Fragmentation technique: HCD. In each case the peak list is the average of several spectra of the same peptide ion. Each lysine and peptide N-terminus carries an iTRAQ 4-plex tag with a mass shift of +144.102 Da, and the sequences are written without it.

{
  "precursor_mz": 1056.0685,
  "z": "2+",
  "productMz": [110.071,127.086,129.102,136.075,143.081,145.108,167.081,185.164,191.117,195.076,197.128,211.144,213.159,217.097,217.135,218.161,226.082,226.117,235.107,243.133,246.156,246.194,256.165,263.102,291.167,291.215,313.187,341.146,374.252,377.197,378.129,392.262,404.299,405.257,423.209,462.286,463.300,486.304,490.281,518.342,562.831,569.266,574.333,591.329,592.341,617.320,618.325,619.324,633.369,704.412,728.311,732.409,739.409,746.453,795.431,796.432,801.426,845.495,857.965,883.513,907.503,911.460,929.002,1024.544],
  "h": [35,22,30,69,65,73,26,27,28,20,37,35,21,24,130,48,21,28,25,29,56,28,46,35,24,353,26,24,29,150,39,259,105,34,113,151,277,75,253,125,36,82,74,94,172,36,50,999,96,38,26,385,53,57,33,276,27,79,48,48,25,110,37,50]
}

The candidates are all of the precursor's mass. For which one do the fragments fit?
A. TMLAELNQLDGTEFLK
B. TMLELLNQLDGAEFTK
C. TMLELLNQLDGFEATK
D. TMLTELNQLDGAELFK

The answer is TMLELLNQLDGFEATK, option C.

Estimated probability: 99%
Ions assigned: 619.324: b4; 732.409: b5; 291.215: y1; 463.300: y3; 796.432: y6; 392.262: y2; 490.281: b3; 592.341: y4; 462.286: a3; 377.197: b2; 911.460: y7; 591.329: a4; 845.495: b6; 574.333: y4-H2O; 145.108: tag ion; 246.156: b1; 739.409: y5; 1024.544: y8; 218.161: a1; 704.412: a5; 374.252: y2-H2O; 243.133: internal-LE